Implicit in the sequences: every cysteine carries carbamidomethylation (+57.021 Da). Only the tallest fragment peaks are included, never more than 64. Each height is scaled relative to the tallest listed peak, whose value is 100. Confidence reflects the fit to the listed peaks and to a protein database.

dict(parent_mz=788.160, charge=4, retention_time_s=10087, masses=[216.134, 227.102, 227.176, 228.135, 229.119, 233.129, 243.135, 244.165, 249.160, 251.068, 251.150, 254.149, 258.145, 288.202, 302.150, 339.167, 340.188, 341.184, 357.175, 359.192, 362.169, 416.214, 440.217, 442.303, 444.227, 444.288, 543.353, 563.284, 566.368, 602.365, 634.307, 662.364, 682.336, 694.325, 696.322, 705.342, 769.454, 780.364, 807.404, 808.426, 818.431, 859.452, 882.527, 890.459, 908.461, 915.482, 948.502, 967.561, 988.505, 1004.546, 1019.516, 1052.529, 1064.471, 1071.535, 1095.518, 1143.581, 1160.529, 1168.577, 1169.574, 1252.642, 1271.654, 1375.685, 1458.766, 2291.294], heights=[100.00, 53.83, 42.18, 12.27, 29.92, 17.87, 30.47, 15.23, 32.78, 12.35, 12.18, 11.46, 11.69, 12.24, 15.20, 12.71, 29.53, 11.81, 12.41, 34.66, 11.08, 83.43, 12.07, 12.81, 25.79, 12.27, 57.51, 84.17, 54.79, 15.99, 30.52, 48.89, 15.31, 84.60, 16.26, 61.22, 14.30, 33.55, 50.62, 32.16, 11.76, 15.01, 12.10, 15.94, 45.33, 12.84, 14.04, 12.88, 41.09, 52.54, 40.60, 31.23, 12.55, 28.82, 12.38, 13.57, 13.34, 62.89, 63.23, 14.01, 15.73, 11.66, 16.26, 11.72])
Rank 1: LLSKTPELNLDQFHDKTPYTIMFGPDK isolated at M+1
Match probability: 0.90
Lower-ranked matches: none
Monoisotopic mass: 3147.5951 Da; Bond coverage: 13 of 26; Protein: Calnexin (CANX, P27824); Species: Homo sapiens
Peak labels: 227.18 [b(2)], 302.15 [int(FGP)], 339.17 [int(ELN-H2O)], 340.19 [int(PEL)], 341.18 [y(3)-H2O], 357.18 [int(ELN)], 359.19 [y(3)], 362.17 [int(TPY)], 416.21 [y(4)], 442.30 [b(4)], 543.35 [b(5)], 563.28 [y(5)], 694.33 [y(6)], 769.45 [b(7)], 807.40 [y(7)], 882.53 [b(8)], 890.46 [y(8)-H2O], 908.46 [y(8)], 1071.54 [y(9)], 1168.58 [y(10)], 1169.57 [y(10) M+1]

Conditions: The biological material was derived from Homo sapiens. Sample conditions: material: colon mucosa biopsy (sigmoid); clinical group: ulcerative colitis (non-inflamed tissue); method: nanoLC C18, Q Exactive Plus, positive DDA, label-free. Peptides were generated by digestion with trypsin. The technique used to fragment the peptides was HCD.